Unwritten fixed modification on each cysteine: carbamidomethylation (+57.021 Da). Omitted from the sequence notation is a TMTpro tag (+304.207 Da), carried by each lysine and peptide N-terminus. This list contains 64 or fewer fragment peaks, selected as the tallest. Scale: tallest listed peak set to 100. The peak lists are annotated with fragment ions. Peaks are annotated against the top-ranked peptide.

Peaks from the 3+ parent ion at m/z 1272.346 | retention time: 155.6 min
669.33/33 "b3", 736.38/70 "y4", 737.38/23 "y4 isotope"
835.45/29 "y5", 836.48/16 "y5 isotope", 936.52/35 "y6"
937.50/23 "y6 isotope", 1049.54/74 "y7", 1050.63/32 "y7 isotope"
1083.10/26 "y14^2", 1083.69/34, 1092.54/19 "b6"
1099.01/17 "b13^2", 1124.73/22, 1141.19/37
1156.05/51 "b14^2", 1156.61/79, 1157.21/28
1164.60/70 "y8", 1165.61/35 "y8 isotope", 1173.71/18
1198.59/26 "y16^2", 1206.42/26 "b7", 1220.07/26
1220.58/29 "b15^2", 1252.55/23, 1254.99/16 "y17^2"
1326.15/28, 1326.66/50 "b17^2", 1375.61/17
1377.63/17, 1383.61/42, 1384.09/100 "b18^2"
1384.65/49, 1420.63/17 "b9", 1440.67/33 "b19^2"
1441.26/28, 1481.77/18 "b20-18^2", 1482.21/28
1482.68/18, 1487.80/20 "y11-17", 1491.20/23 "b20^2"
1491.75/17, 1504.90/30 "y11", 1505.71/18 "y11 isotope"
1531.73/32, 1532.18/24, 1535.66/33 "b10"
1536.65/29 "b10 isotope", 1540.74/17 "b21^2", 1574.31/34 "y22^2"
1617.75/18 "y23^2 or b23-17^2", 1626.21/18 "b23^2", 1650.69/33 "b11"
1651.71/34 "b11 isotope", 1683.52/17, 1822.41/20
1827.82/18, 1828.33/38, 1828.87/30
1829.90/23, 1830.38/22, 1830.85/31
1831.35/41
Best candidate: NYSPYYNTIDDLKDQIVDLTVGNNK
Reliability: 99%
Modified residues: only the fixed ones | Formula: C152[13C]21H271N35[15N]6O54 | Theoretical neutral mass: 3814.0247 Da | Intensity explained: 59% | Backbone bonds with an ion: 16 of 24 | Protein match: Keratin, type I cytoskeletal 9 (KRT9, P35527) | Stretches of unproven order: N1-S3, P4-Y6, L12-K13, I16-V17, G22-N23, N24-K25

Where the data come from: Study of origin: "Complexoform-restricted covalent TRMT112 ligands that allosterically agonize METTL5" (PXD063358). The specimen is from Homo sapiens. Digestion of the proteins employed trypsin. Fragmentation type: CID. The fragment scans are low resolution (about ±0.5 m/z).